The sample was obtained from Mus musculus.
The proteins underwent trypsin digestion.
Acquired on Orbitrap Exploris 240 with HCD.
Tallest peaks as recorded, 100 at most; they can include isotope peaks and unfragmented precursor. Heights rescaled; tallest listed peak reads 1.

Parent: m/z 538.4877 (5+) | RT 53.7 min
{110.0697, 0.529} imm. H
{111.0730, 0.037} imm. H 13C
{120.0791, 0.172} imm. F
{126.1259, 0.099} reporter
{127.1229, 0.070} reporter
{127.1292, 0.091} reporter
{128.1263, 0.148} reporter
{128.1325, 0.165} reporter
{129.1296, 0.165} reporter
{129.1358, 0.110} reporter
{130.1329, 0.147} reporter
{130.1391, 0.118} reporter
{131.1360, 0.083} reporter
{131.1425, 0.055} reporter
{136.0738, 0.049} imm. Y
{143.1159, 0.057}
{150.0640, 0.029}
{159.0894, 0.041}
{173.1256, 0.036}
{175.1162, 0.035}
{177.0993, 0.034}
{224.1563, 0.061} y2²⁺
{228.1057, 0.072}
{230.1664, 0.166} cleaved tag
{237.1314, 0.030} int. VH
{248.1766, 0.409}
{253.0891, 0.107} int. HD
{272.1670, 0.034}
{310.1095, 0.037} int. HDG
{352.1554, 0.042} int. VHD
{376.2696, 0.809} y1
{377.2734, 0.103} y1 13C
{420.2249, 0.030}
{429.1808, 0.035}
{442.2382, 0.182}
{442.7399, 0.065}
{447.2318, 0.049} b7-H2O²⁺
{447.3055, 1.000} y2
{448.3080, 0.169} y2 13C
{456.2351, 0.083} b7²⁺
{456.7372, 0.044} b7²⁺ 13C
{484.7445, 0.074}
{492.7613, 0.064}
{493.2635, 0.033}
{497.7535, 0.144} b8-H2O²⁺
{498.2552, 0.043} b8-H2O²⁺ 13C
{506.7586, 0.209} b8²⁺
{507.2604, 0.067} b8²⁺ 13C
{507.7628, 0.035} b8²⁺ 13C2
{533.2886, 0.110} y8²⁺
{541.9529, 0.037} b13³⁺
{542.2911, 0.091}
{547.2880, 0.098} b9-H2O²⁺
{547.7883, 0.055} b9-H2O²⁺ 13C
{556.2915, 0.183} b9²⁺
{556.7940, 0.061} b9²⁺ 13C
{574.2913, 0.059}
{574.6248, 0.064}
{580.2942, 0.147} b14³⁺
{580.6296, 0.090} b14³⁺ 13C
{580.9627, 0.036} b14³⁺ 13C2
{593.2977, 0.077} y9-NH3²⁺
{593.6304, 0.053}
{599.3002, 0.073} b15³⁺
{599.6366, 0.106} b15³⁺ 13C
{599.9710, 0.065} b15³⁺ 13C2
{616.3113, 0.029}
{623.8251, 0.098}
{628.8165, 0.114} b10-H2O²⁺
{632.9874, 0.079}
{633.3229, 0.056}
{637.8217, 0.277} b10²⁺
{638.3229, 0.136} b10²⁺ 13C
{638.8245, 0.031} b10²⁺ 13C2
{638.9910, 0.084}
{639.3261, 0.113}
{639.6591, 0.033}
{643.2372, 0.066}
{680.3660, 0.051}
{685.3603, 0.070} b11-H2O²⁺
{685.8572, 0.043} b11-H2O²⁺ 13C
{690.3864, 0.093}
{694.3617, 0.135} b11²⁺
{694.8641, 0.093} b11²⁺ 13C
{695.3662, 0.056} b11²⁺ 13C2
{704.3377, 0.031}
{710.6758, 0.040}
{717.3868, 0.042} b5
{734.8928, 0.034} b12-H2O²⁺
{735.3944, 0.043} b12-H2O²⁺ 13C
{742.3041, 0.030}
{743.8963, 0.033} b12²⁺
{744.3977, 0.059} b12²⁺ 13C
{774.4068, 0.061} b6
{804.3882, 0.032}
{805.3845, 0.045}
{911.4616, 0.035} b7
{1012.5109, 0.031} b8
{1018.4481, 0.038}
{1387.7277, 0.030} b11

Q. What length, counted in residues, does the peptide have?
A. Its length is 21 residues.

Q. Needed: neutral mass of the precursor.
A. Take the m/z, subtract 1.00728, multiply what remains by 5, and you get 2687.402 Da.

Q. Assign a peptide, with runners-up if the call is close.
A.
* (+229.16)-TGISEGHTVYIVHDGFEGLAK(+229.16) - 0.99

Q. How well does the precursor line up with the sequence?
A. Against the calculated m/z of 538.4938, the error is -11.3 ppm.